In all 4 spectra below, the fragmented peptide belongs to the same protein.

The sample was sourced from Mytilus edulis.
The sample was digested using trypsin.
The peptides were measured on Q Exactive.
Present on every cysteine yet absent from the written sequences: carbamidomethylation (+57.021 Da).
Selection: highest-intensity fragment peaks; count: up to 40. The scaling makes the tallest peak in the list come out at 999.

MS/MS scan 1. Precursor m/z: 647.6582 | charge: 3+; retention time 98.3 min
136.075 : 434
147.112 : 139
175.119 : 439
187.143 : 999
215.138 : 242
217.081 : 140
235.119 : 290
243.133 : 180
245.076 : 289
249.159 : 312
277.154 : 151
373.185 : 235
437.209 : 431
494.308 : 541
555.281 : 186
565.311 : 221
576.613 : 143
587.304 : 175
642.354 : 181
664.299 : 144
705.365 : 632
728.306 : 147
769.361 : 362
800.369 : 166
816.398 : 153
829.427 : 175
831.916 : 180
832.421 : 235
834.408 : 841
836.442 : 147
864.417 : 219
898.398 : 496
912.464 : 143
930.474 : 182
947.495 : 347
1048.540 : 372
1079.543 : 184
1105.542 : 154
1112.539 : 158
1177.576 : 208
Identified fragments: y1 +R at 175.119, y3 +FD at 437.209, y4 +K at 565.311, y6 +GM[+15.9949] at 769.361, y7 +E at 898.398, y9 +TI at 1112.539, b2 +TL at 215.138, b5 +KDE at 587.304, b7 +LE at 829.427, b8 +T at 930.474, y6-CH4SO at 705.365, y7-CH4SO at 834.408, y8-CH4SO at 947.495, y9-CH4SO at 1048.540, y10-CH4SO at 1177.576, b8-H2O at 912.464, a2 at 187.143
Matches:
1) TLKDELETIEGM[+15.9949]KFDR, probability 0.99

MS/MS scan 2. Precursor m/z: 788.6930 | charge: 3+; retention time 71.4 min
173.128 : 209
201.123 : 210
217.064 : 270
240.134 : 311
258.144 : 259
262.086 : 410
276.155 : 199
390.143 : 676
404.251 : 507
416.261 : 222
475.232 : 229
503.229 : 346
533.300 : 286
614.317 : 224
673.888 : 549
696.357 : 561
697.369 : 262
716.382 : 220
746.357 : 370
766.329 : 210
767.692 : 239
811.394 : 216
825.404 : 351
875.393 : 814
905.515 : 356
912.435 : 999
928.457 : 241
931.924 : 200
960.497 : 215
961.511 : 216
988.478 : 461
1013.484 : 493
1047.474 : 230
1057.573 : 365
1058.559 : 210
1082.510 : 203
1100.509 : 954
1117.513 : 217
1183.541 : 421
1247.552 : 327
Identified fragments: y2 +EK at 276.155, y3 +K at 404.251, y4 +E at 533.300, y5 +Y at 696.357, y6 +E at 825.404, y7 +S at 912.435, y8 +T at 1013.484, y9 +S at 1100.509, y10 +M[+15.9949] at 1247.552, b2 +M[+15.9949]N at 262.086, b3 +Q at 390.143, b4 +I at 503.229, b6 +KD at 746.357, b7 +E at 875.393, b8 +I at 988.478, b9 +E at 1117.513, y2-H2O at 258.144, y9-H2O at 1082.510, b7-CH4SO at 811.394, a4 at 475.232
Matches:
1) M[+15.9949]NQIKDEIEM[+15.9949]STSEYEKEK, probability 0.99

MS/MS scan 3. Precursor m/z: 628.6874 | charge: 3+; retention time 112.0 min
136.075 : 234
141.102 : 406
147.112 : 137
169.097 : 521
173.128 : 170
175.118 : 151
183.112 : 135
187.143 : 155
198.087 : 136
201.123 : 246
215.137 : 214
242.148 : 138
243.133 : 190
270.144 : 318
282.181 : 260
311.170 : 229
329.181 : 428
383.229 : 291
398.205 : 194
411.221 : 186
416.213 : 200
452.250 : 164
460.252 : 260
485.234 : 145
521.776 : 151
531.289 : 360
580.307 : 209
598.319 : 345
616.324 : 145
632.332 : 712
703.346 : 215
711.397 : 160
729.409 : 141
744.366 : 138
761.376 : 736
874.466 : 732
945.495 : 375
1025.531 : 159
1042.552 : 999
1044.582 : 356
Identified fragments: y1 +K at 147.112, y4 +NQA at 460.252, y5 +A at 531.289, y6 +T at 632.332, y7 +E at 761.376, y8 +L at 874.466, y9 +A at 945.495, y10 +P at 1042.552, y10++ at 521.776, b2 +IS at 201.123, b6 at 616.324, b7 +I at 729.409, y3-NH3 at 329.181, y10-NH3 at 1025.531, b2-H2O at 183.112, b3-H2O at 270.144, b4-H2O at 383.229, b6-H2O at 598.319, b7-H2O at 711.397, a2 at 173.128, internal-PA-CO at 141.102, internal-PA at 169.097, internal-LE-CO at 215.137, internal-IQ at 242.148, internal-LE at 243.133, internal-IPA at 282.181, internal-PALE at 411.221, internal-SSIQ at 416.213
Matches:
1) ISSIQSIIPALETANQAK, probability 0.99

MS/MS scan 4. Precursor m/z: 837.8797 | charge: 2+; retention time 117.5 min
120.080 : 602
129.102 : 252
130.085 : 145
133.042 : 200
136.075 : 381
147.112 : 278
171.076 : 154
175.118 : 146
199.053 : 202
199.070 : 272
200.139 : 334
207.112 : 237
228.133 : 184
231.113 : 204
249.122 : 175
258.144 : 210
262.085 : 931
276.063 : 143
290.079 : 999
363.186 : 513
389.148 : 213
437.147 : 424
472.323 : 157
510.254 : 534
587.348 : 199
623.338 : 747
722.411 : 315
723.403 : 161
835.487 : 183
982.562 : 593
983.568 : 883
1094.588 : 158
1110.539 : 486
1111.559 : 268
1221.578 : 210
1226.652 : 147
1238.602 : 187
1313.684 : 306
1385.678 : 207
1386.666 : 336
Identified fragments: y1 +K at 147.112, y3 +SE at 363.186, y4 +F at 510.254, y5 +L at 623.338, y6 +V at 722.411, y7 +L at 835.487, y9 +DC at 1110.539, y10 +Q at 1238.602, y11 +F at 1385.678, b2 +CE at 290.079, b3 +F at 437.147, y1-H2O at 129.102, y1-NH3 at 130.085, y2-H2O at 258.144, y10-NH3 at 1221.578, a1 at 133.042, a2 at 262.085, internal-DC at 276.063, internal-DCL at 389.148, imm F at 120.080
Matches:
1) CEFQDCLVLFSEK, probability 0.99

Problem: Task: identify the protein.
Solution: Heat shock protein 60 (MEDL_10529, A0A8S3QF81).

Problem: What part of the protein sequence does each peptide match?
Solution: TLKDELETIEGMKFDR (229-244), CEFQDCLVLFSEK (260-272), ISSIQSIIPALETANQAK (274-291), MNQIKDEIEMSTSEYEKEK (394-412).

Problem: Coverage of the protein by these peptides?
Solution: 11% (66 of 602 residues).